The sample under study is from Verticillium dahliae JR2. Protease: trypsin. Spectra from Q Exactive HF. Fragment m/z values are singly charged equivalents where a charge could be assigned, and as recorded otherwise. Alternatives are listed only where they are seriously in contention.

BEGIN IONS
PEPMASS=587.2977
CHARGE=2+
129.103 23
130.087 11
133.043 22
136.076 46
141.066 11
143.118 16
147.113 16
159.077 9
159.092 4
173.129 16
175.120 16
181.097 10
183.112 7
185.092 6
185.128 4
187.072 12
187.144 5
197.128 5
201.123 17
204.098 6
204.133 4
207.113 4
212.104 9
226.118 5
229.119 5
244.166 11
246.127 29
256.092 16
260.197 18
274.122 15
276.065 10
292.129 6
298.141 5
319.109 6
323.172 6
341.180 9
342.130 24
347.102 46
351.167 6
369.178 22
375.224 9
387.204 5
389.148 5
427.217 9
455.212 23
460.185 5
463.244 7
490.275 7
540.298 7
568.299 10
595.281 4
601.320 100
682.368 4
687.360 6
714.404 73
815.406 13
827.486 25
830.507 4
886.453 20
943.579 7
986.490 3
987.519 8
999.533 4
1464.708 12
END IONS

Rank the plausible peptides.
ADC[+57.0215]ILPEDIK
Confidence: strong, 90%

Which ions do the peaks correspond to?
{"y1-H2O": 129.103, "y1-NH3": 130.087, "imm(C(cam))": 133.043, "y1": 147.113, "a2": 159.077, "b2": 187.072, "y2": 260.197, "a3": 319.109, "internal PED": 342.130, "b3": 347.102, "y3": 375.224, "internal C[+57.0215]IL": 387.204, "internal DC[+57.0215]I": 389.148, "internal LPED": 455.212, "b4": 460.185, "y5": 601.320, "y6": 714.404, "y7": 827.486, "y8": 987.519}

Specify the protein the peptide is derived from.
Carrier domain-containing protein (VDGE_09763, A0A444RPY1), residues 774 to 783 (not unique: other genes encoding it, 1).

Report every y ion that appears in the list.
y1, y2, y3, y5, y6, y7 and y8.

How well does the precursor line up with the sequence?
Computed m/z 587.2946, giving +5.2 ppm error.

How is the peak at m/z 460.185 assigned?
The identity of the m/z 460.185 peak is b4: the first 4 residues (ADCI), charge 1+.